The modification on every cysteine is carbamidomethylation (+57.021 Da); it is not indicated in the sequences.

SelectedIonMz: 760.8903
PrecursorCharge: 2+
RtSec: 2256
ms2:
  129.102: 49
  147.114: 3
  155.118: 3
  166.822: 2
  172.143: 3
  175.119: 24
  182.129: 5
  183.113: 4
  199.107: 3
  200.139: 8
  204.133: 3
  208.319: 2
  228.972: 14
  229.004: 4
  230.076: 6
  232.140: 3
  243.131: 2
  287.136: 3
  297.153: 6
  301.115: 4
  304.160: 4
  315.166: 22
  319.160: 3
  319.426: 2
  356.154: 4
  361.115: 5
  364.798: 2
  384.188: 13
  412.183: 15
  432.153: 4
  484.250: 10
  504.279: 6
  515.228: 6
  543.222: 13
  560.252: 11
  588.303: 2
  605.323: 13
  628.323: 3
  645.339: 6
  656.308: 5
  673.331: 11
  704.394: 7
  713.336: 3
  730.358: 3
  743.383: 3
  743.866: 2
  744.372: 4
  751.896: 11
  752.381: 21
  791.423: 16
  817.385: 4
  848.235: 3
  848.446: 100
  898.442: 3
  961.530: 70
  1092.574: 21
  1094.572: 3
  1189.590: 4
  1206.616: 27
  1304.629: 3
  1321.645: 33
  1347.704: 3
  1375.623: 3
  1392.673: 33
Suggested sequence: KADNMIGSVTSIER
Confidence: 0.99
PTMs: none
Formula: C62H109N19O23S
Calculated mass: 1519.7664 Da
Error: -0.3 ppm
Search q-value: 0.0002
Precursor neutral mass: 1519.766 Da
Stretches of unproven order: S11-I12
Annotation:
175.119 → y1
304.160 → y2
504.279 → y4
605.323 → y5
704.394 → y6
791.423 → y7
848.446 → y8
961.530 → y9
1092.574 → y10
1206.616 → y11
1321.645 → y12
1392.673 → y13
200.139 → b2
315.166 → b3
560.252 → b5
673.331 → b6
730.358 → b7
817.385 → b8
287.136 → y2-NH3
588.303 → y5-NH3
1189.590 → y11-NH3
1304.629 → y12-NH3
182.129 → b2-H2O
183.113 → b2-NH3
297.153 → b3-H2O
412.183 → b4-NH3
543.222 → b5-NH3
656.308 → b6-NH3
713.336 → b7-NH3
898.442 → b9-H2O
172.143 → a2
645.339 → a6
751.896 → p-H2O(2+)
752.381 → p-NH3(2+)
230.076 → int(DN)
301.115 → int(ADN)
361.115 → int(DNM)
432.153 → int(ADNM)

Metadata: Conditions of this sample: organism: Metallosphaera javensis and Candidatus Micrarchaeota ARM-1; material: whole cells; treatment: co-culture with symbiont ARM-1. Proteolysis: trypsin. Acquired on Orbitrap Exploris 480 with HCD.